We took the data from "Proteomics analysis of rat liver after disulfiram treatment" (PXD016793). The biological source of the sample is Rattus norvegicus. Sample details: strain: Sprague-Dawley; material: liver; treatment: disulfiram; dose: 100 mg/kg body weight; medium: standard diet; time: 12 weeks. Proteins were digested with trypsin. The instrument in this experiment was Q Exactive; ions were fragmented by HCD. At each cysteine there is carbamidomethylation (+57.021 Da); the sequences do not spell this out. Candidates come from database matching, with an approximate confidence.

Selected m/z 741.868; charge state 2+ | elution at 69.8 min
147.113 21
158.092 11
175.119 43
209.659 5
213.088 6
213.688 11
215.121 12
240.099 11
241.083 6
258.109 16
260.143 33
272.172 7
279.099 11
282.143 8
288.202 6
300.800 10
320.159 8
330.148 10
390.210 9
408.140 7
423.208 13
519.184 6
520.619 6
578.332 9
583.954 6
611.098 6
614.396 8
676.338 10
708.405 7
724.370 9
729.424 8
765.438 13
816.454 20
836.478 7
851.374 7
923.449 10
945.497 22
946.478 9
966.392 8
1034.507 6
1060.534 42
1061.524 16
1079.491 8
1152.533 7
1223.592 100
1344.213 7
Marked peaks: y1-NH3 = 158.092; y1 = 175.119; b2 = 260.143; int. YD = 279.099; y2 = 288.202; int. YDE = 408.140; b3 = 423.208; y5 = 614.396; y11^2+ = 676.338; y6 = 729.424; y7 = 816.454; y8 = 945.497; y9 = 1060.534; y10 = 1223.592
Assignment: MKYDESDNVLIR
Certainty: 99%
PTMs: none
Chemical formula: C63H103N17O22S
Bonds covered: 9 of 11
Source protein: Mitochondrial import inner membrane translocase subunit TIM44 (Timm44, O35094)